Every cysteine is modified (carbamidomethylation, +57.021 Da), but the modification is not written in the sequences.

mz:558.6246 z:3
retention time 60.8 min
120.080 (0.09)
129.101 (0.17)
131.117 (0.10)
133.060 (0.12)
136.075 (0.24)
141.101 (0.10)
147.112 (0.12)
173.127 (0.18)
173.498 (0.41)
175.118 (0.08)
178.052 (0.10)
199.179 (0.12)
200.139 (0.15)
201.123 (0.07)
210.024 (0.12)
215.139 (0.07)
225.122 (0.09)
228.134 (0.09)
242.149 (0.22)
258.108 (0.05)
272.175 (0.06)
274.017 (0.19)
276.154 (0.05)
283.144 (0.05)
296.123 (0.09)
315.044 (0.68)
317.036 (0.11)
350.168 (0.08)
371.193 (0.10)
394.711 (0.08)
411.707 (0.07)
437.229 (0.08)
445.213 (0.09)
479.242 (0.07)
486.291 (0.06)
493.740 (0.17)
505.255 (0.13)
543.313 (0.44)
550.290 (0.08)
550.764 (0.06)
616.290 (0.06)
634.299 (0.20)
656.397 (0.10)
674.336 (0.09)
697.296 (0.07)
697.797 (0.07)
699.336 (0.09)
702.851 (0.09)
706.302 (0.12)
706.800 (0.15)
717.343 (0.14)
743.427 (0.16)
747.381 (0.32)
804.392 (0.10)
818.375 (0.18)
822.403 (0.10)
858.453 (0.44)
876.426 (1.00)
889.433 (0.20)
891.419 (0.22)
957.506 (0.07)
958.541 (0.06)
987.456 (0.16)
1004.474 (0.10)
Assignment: KKDDETVDSLGPLEK, probability 0.99
PTMs: none; Elemental formula: C71H120N18O28; Mass error: +0.0 ppm; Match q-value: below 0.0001; Species: Mus musculus; Observed mass: 1672.852 Da; Residues whose order the peaks leave open: D3-E5, P12-L13
Fragment annotation:
543.313: y5
858.453: y8
129.101: b2(2+)
743.427: y7
717.343: b6
147.112: y1
656.397: y6
699.336: b6-H2O
350.168: b6-H2O(2+)
616.290: b5
486.291: y4
276.154: y2

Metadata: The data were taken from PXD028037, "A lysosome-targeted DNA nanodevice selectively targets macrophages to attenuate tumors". The sample material stems from Mus musculus. The study asks why tumor-associated macrophages cross-present antigens poorly, linking this to hyperactive lysosomal cysteine protease activity, and tests a lysosome-targeted DNA nanodevice (E64-DNA) that inhibits these proteases in mouse tumor models. Proteomics compared whole-cell lysates of M1 and M2 bone marrow-derived macrophages and sorted M1-like and M2-like tumor-associated macrophages. Cells lysed in 4% sodium deoxycholate, reduced with DTT, alkylated with iodoacetamide, trypsin digested overnight, SDC removed by TFA precipitation, desalted on Oasis HLB µElution plate; LC-MS/MS on Orbitrap Fusion Lumos. The peptides come from proteins digested with trypsin. Precursors were fragmented using HCD; instrument: Orbitrap Fusion Lumos.